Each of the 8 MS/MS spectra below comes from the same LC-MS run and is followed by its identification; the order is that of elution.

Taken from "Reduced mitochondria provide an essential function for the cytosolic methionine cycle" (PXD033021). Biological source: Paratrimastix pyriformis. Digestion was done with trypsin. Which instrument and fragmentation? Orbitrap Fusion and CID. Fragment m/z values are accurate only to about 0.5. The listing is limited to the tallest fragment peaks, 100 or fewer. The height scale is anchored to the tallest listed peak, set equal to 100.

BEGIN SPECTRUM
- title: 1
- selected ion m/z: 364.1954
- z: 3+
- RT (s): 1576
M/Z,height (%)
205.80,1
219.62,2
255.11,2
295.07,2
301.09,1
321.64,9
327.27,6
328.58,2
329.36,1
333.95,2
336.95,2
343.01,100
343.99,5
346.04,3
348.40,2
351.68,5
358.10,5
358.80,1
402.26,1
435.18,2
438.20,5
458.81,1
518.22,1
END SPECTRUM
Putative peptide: (tmt)-AHAM(ox)M(ox)LR (very likely, 90%)
Elemental formula: C42[13C]4H80N13[15N]O12S2
Explained intensity: 9%
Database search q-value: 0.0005
Protein match: Cullin-associated NEDD8-dissociated protein 1 (PAPYR_1660, A0ABQ8UUC3)
Species: Paratrimastix pyriformis
Order taken from the database: A1-H2, A3-M4, M5-R7
Fragment annotation: 327.27 is y5^2+; 438.20 is b2; 219.62 is b2^2+; 328.58 is b4^2+

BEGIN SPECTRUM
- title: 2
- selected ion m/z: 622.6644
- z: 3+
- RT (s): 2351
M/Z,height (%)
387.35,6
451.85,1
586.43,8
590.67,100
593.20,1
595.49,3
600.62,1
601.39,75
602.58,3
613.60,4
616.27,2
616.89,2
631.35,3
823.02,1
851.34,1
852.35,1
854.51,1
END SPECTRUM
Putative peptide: (tmt)-K(tmt)ADEAM(ox)DQQVTR (very likely, 90%)
Elemental formula: C71[13C]8H134N20[15N]2O27S
Explained intensity: 5%
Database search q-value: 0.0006
Protein match: Uncharacterized protein (PAPYR_4969, A0ABQ8UME4)
Species: Paratrimastix pyriformis
Order taken from the database: K1-D3, E4-D7, Q8-R12
Fragment annotation: 631.35 is y5; 387.35 is b3^2+; 616.89 is precursor-18^3+

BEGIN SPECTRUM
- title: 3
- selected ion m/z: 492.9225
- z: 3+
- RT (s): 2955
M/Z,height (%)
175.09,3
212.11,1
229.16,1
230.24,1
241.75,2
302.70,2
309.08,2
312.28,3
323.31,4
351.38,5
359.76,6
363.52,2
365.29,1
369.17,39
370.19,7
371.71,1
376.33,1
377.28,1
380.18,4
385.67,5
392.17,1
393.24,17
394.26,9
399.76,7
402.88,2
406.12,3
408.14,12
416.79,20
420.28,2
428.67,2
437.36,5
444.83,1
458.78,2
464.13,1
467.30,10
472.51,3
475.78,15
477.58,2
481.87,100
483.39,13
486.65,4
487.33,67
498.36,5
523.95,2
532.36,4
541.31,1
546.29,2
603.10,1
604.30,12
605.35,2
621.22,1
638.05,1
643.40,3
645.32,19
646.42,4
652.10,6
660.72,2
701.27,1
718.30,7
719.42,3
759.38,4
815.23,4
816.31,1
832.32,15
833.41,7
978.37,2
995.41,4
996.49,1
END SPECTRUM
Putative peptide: (tmt)-YPNNNYLGHR (near certain, 99%)
Elemental formula: C63[13C]4H98N19[15N]O18
Explained intensity: 53%
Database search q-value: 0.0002
Protein match: Long chain acyl-CoA synthetase 7 (PAPYR_3530, A0ABQ8UMS4)
Species: Paratrimastix pyriformis
Order taken from the database: P2-N3
Fragment annotation: 175.09 is y1; 312.28 is y2; 369.17 is y3; 241.75 is y4^2+; 645.32 is y5; 323.31 is y5^2+; 759.38 is y6; 380.18 is y6^2+; 437.36 is y7^2+; 393.24 is b1; 604.30 is b3; 718.30 is b4; 832.32 is b5; 416.79 is b5^2+; 995.41 is b6; 498.36 is b6^2+; 408.14 is b5-18^2+ or b5-17^2+; 487.33 is precursor-18^3+; 370.19 is y3 M+1; 605.35 is b3 M+1; 646.42 is y5 M+1; 719.42 is b4 M+1; 833.41 is b5 M+1; 996.49 is b6 M+1

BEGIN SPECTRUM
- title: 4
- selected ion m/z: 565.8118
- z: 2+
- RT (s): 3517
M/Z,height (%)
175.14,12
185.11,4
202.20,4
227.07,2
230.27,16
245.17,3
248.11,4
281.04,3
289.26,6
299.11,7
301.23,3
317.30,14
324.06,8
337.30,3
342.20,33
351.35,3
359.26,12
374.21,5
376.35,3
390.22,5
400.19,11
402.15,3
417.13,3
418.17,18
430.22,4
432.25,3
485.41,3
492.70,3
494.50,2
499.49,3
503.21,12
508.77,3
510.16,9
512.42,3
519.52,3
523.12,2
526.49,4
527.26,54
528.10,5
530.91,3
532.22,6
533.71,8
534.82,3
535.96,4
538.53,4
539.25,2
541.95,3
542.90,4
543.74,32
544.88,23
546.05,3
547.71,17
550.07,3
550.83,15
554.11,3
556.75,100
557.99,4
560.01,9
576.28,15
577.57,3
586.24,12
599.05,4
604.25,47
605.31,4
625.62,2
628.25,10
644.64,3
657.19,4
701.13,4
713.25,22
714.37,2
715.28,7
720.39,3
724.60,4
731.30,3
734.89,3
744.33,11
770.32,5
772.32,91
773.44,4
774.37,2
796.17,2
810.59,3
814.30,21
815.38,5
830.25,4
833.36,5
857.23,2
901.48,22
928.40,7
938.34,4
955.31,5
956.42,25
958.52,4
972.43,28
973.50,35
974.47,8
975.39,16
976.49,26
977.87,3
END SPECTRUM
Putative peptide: (tmt)-STWPAPSR (near certain, 99%)
Elemental formula: C48[13C]4H80N13[15N]O14
Explained intensity: 48%
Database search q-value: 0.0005
Protein match: Multi antimicrobial extrusion (PAPYR_9312, A0ABQ8U8N9)
Species: Paratrimastix pyriformis
Order taken from the database: P6-S7
Fragment annotation: 175.14 is y1; 359.26 is y3; 430.22 is y4; 527.26 is y5; 713.25 is y6; 814.30 is y7; 418.17 is b2; 604.25 is b3; 772.32 is b5; 956.42 is b7; 510.16 is y5-17; 400.19 is b2-18; 586.24 is b3-18; 938.34 is b7-18; 390.22 is a2; 576.28 is a3; 744.33 is a5; 556.75 is precursor-18^2+; 528.10 is y5 M+1; 605.31 is b3 M+1; 714.37 is y6 M+1; 773.44 is b5 M+1; 815.38 is y7 M+1

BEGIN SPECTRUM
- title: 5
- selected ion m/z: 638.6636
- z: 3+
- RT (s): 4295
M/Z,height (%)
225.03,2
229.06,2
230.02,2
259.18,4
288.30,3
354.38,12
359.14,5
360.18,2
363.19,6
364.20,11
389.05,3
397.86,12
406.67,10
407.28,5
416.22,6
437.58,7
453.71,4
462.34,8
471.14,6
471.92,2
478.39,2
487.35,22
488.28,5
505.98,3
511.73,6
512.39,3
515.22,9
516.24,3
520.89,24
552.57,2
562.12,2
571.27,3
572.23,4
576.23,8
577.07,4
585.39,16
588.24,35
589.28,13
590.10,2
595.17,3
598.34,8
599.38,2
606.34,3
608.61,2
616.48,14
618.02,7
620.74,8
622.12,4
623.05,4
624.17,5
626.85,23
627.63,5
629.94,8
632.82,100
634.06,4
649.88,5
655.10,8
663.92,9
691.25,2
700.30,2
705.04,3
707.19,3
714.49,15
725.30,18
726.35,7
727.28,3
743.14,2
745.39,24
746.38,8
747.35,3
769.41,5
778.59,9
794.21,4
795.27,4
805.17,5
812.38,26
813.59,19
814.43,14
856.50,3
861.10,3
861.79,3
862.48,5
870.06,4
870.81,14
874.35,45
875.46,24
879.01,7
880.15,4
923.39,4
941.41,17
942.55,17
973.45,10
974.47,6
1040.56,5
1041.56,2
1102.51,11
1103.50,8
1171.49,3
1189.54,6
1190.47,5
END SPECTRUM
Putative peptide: (tmt)-GEVTEEVESHTQALR (near certain, 99%)
Elemental formula: C77[13C]4H133N22[15N]O30
Explained intensity: 63%
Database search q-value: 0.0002
Protein match: Insoluble matrix shell protein 1 (PAPYR_6279, A0ABQ8UFJ8)
Species: Paratrimastix pyriformis
Order taken from the database: G1-E2, A13-L14
Fragment annotation: 359.14 is y3; 588.24 is y5; 725.30 is y6; 812.38 is y7; 406.67 is y7^2+; 941.41 is y8; 1040.56 is y9; 520.89 is y9^2+; 585.39 is y10^2+; 649.88 is y11^2+; 700.30 is y12^2+; 416.22 is b2; 515.22 is b3; 745.39 is b5; 874.35 is b6; 973.45 is b7; 1102.51 is b8; 1189.54 is b9; 663.92 is b10^2+; 714.49 is b11^2+; 778.59 is b12^2+; 870.81 is b14^2+; 571.27 is y5-17; 397.86 is y7-18^2+; 598.34 is b4-18; 1171.49 is b9-18; 259.18 is a1; 487.35 is y4 or b7^2+; 632.82 is precursor-18^3+; 516.24 is b3 M+1; 589.28 is y5 M+1; 599.38 is b4-18 M+1; 726.35 is y6 M+1; 746.38 is b5 M+1; 875.46 is b6 M+1; 974.47 is b7 M+1; 1041.56 is y9 M+1; 1103.50 is b8 M+1; 1190.47 is b9 M+1

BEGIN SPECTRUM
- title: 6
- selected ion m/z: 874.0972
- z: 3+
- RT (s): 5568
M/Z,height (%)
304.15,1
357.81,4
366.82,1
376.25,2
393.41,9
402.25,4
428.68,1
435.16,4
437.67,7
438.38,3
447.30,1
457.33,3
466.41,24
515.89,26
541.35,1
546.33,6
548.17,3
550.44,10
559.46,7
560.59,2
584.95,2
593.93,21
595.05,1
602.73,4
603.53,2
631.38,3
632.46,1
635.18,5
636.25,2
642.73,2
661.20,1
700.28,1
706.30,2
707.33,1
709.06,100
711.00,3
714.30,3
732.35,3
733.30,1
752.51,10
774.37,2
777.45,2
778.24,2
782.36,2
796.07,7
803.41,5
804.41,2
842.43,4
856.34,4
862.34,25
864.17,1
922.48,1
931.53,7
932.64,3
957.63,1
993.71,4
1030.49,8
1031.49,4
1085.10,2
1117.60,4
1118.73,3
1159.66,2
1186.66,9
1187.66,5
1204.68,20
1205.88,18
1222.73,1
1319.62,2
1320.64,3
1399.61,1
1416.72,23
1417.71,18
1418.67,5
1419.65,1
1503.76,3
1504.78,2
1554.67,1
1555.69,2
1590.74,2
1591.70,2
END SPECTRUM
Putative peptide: (tmt)-ASTAATAAGVSSPPGGDDTAASLMER (near certain, 99%)
Elemental formula: C104[13C]4H179N30[15N]O42S
Explained intensity: 71%
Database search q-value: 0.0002
Protein match: ubiquitinyl hydrolase 1 (PAPYR_5347, A0ABQ8UNC9)
Species: Paratrimastix pyriformis
Order taken from the database: A1-A5, A8-G9, P14-T19, M24-R26
Fragment annotation: 435.16 is y3; 548.17 is y4; 635.18 is y5; 706.30 is y6; 777.45 is y7; 1319.62 is y13; 1416.72 is y14; 709.06 is y14^2+; 1503.76 is y15; 752.51 is y15^2+; 1590.74 is y16; 796.07 is y16^2+; 631.38 is b5; 732.35 is b6; 803.41 is b7; 931.53 is b9; 466.41 is b9^2+; 1030.49 is b10; 515.89 is b10^2+; 1117.60 is b11; 1204.68 is b12; 714.30 is b6-18; 393.41 is b7-18^2+; 550.44 is b11-18^2+; 1186.66 is b12-18; 593.93 is b12-18^2+; 632.46 is b5 M+1; 636.25 is y5 M+1; 707.33 is y6 M+1; 733.30 is b6 M+1; 804.41 is b7 M+1; 932.64 is b9 M+1; 1031.49 is b10 M+1; 1118.73 is b11 M+1; 1187.66 is b12-18 M+1; 1417.71 is y14 M+1; 1504.78 is y15 M+1; 1591.70 is y16 M+1

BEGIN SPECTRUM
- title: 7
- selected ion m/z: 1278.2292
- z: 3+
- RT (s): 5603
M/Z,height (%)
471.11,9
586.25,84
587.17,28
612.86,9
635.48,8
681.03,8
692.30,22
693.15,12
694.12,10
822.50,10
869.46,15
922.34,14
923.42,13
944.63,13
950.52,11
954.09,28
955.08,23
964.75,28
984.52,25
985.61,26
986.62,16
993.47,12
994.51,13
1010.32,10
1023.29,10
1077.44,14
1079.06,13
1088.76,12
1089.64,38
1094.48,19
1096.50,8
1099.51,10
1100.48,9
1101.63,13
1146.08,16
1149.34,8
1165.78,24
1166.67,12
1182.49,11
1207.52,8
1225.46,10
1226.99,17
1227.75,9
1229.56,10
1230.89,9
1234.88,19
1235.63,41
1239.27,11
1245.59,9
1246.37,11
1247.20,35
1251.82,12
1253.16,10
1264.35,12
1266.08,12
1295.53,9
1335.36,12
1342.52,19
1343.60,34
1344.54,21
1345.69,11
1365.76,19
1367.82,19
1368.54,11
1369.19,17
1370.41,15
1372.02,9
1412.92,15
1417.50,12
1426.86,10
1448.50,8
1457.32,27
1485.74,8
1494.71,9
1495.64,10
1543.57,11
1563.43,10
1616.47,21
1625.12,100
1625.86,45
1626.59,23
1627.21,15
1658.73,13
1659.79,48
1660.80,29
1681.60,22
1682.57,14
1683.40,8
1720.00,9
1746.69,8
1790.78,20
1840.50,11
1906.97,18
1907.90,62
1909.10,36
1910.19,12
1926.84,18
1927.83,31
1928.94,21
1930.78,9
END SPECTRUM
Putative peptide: (tmt)-LGADGPEDDEDEADMHPEGEEAEATATEGGMAK(tmt) (near certain, 99%)
Elemental formula: C150[13C]8H244N38[15N]2O66S2
Explained intensity: 30%
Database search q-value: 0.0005
Protein match: Nucleolar GTP-binding protein 1 (PAPYR_7675, A0ABQ8UF03)
Species: Paratrimastix pyriformis
Order taken from the database: L1-A3, G5-E7, E10-D11, E12-A13, M15-H16, P17-E20, A22-E23, T27-E28, G30-K33
Fragment annotation: 635.48 is y4; 692.30 is y5; 922.34 is y7; 993.47 is y8; 1094.48 is y9; 1165.78 is y10; 1365.76 is y12; 1494.71 is y13; 1906.97 is y17; 954.09 is y17^2+; 1245.59 is y22^2+; 1367.82 is y24^2+; 1681.60 is y30^2+; 586.25 is b4; 869.46 is b7; 984.52 is b8; 1099.51 is b9; 1343.60 is b11; 1543.57 is b13; 1658.73 is b14; 1926.84 is b16; 1234.88 is b21^2+; 587.17 is b4 M+1; 693.15 is y5 M+1; 1100.48 is b9 M+1; 1166.67 is y10 M+1; 1344.54 is b11 M+1; 1495.64 is y13 M+1

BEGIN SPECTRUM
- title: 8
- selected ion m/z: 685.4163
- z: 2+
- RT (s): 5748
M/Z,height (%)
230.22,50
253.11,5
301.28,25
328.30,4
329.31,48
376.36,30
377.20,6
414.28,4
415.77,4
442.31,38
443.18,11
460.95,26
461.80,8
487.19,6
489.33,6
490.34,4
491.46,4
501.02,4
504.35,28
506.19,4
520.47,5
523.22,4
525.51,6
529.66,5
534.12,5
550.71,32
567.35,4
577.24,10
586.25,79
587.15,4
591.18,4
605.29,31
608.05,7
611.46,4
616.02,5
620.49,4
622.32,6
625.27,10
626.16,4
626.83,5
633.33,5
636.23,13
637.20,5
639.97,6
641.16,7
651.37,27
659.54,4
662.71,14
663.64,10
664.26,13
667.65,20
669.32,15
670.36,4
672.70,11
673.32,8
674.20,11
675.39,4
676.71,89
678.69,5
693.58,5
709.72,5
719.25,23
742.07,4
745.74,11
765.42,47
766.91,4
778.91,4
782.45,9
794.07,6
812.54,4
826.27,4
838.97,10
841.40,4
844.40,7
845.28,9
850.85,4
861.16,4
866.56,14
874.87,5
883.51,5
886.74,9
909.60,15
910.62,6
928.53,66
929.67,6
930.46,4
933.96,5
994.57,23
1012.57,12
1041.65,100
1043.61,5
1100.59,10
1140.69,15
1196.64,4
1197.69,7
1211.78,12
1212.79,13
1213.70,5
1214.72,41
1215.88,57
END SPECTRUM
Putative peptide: (tmt)-VLYNFQK(tmt) (near certain, 99%)
Elemental formula: C60[13C]8H106N12[15N]2O15
Explained intensity: 42%
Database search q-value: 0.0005
Protein match: Nucleolar GTP-binding protein 1 (PAPYR_7675, A0ABQ8UF03)
Species: Paratrimastix pyriformis
Order taken from the database: none
Fragment annotation: 376.36 is y1; 504.35 is y2; 651.37 is y3; 765.42 is y4; 928.53 is y5; 1041.65 is y6; 329.31 is b1; 442.31 is b2; 605.29 is b3; 866.56 is b5; 994.57 is b6; 301.28 is a1; 414.28 is a2; 676.71 is precursor-18^2+; 377.20 is y1 M+1; 443.18 is b2 M+1; 929.67 is y5 M+1